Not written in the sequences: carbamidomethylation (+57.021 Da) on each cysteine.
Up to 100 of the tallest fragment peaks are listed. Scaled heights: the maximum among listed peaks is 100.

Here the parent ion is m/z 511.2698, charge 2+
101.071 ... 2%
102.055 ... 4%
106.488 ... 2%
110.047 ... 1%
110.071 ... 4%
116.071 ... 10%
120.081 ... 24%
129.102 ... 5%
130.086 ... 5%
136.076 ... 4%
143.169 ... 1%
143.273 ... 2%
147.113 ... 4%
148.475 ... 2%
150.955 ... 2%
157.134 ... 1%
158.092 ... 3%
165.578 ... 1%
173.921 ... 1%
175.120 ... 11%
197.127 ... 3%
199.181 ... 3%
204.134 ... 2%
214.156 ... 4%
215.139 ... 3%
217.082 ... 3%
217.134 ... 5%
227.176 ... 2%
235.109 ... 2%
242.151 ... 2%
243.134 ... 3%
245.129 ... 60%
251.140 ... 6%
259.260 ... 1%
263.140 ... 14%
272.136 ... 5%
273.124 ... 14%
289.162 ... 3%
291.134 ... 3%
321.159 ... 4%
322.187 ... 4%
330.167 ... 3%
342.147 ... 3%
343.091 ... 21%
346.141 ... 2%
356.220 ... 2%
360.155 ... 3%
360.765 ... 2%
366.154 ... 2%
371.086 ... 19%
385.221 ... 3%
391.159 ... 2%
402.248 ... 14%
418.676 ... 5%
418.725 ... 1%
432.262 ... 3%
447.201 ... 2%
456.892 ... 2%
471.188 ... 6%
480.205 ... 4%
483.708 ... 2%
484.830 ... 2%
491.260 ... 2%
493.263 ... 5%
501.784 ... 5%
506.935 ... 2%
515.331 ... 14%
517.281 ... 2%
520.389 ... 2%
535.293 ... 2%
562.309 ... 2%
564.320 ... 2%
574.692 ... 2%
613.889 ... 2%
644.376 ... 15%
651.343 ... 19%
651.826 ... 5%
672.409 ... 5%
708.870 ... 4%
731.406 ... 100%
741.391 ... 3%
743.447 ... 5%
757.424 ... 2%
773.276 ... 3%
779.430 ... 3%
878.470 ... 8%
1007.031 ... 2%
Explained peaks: 731.406: y6, 120.081: F immonium, 644.376: y5, 515.331: y4, 273.124: b2-H2O, 263.140: a2, 402.248: y3, 175.120: y1, 116.071: a1, 878.470: y7, 272.136: y2-NH3, 102.055: E immonium, 158.092: y1-NH3, 291.134: b2, 215.139: int EI-CO, 360.155: b3-H2O, 385.221: y3-NH3, 199.181: int IL-CO, 243.134: int EI, 217.082: int SE, 289.162: y2, 330.167: int SEI, 235.109: int FS, 227.176: int IL, 356.220: int EIL
Possible identities:
#1 (+42.01)-TFSEILNR 99%
PTMs: acetylation on the N-terminus
Chemical formula: C45H72N12O15
Calculated monoisotopic mass: 1020.5240 Da
Mass error: +1.0 ppm
Intensity explained: 49%
Backbone bonds with an ion: 7 of 7
From protein: Cytoplasmic dynein 1 heavy chain 1 (DYNC1H1, Q14204)
Protein positions: 873-880
Observed mass: 1020.525 Da

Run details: Derived from Homo sapiens. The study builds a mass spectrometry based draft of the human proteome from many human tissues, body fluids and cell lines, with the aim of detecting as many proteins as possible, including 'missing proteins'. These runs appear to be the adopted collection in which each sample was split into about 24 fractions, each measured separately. Enzyme used for proteolysis: trypsin. Fragmentation | HCD.